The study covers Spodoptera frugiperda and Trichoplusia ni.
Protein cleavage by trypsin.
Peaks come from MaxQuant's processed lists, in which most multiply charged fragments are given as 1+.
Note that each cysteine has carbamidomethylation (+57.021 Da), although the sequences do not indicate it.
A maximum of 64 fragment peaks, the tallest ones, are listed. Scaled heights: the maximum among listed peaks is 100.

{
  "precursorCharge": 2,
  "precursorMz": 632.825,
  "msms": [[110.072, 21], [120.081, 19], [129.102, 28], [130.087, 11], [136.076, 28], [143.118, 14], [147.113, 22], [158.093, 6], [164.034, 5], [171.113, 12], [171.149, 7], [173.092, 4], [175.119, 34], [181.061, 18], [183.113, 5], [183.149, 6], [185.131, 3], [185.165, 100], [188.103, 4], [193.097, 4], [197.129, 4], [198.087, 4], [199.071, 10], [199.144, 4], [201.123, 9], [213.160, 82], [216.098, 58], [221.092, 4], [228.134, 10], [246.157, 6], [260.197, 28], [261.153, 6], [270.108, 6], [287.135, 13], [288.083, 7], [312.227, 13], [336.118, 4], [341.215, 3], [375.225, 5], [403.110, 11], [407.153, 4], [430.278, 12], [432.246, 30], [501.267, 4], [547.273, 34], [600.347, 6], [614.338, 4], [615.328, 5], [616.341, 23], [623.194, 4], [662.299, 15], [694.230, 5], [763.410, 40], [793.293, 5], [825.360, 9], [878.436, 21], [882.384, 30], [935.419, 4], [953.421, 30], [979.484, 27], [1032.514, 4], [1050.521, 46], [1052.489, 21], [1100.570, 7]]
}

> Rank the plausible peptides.
IVVAGYDN[+0.9840]GDLK (0.99)

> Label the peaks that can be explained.
129.102 y1-H2O+, 130.087 y1-NH3+, 136.076 imm(Y), 143.118 int VA-CO, 147.113 y1+, 171.113 int VA, 171.149 int VV-CO, 185.165 a2+, 193.097 int GY-CO, 199.144 int VV, 213.160 b2+, 221.092 int GY, 228.134 int VAG, 260.197 y2+, 288.083 int DN[+0.9840]G, 312.227 b3+, 336.118 int GYD, 375.225 y3+, 403.110 int DN[+0.9840]GD, 407.153 int AGYD, 432.246 y4+, 547.273 y5+, 662.299 y6+, 825.360 y7+, 882.384 y8+, 935.419 y9-H2O+, 953.421 y9+, 1052.489 y10+

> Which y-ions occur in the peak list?
y1, y2, y3, y4, y5, y6, y7, y8, y9 and y10.

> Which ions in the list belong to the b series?
b2 and b3.

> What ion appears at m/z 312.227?
m/z 312.227 is labelled b3+, which refers to the first 3 residues (IVV), charge 1+.

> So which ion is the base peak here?
The signal at m/z 185.165 corresponds to a2+, namely the first 2 residues (IV), charge 1+, minus CO.